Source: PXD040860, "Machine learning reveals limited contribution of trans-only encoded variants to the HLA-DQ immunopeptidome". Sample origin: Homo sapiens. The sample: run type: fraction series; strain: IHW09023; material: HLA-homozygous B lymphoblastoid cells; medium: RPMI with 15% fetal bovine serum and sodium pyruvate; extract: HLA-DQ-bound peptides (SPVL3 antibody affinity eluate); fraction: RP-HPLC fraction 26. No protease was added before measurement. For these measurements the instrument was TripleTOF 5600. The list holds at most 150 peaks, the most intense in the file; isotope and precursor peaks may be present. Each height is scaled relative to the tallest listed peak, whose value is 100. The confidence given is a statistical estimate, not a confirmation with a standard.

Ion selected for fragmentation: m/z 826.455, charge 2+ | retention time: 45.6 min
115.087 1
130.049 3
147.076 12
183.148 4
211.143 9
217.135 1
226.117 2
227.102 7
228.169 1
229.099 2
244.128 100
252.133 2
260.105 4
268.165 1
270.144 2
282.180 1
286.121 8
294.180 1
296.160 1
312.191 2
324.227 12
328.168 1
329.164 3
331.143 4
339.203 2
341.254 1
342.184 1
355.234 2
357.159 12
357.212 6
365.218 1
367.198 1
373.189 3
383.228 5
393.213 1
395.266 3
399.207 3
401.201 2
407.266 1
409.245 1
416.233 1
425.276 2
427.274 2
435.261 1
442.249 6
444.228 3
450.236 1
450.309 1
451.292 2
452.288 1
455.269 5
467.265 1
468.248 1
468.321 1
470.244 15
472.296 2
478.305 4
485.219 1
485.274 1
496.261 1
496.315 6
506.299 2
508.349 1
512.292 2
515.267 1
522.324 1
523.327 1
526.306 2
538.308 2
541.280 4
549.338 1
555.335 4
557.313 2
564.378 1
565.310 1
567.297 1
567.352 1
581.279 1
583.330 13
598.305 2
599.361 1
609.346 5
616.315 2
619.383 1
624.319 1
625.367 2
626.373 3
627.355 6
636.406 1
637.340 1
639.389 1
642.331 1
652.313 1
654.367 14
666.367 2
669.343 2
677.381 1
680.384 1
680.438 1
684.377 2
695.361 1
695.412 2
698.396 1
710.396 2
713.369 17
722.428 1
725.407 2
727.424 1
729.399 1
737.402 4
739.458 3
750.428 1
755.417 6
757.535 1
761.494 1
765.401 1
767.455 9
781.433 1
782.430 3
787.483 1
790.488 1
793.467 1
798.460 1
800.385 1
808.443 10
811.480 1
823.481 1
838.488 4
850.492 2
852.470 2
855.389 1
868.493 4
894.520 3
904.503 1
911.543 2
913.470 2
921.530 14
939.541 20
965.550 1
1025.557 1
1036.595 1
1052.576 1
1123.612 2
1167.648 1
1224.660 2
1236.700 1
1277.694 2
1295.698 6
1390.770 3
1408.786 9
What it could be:
- ATPLLMQALPMGALPQ	0.98
Modifications: none
Elemental formula: C74H126N18O20S2
Monoisotopic mass: 1650.8837 Da
Neutral mass: 1650.895 Da
What each peak is:
- 147.076: y1
- 244.128: y2
- 357.212: y3
- 485.274: y5
- 616.315: y6
- 713.369: y7
- 1025.557: y10
- 270.144: b3
- 383.228: b4
- 496.315: b5
- 627.355: b6
- 755.417: b7
- 939.541: b9
- 1036.595: b10
- 1167.648: b11
- 1224.660: b12
- 1295.698: b13
- 1408.786: b14
- 130.049: y1-17
- 226.117: y2-18
- 227.102: y2-17
- 339.203: y3-18
- 468.248: y5-17
- 252.133: b3-18
- 365.218: b4-18
- 478.305: b5-18
- 609.346: b6-18
- 737.402: b7-18
- 808.443: b8-18
- 921.530: b9-18
- 1277.694: b13-18
- 1390.770: b14-18
- 355.234: a4
- 468.321: a5
- 599.361: a6
- 727.424: a7
- 911.543: a9
- 183.148: int(PL-28)
- 211.143: int(PL)
- 229.099: int(PM)
- 260.105: int(MQ)
- 282.180: int(ALP)
- 286.121: int(PMG)
- 294.180: int(TPL-18)
- 312.191: int(TPL)
- 324.227: int(PLL)
- 331.143: int(MQA)
- 342.184: int(LPM)
- 357.159: int(PMGA)
- 373.189: int(LMQ)
- 399.207: int(LPMG)
- 425.276: int(TPLL)
- 444.228: int(LMQA)
- 455.269: int(PLLM)
- 470.244: int(PMGAL)
- 567.297: int(PMGALP)
- 583.330: int(PLLMQ)
- 654.367: int(PLLMQA)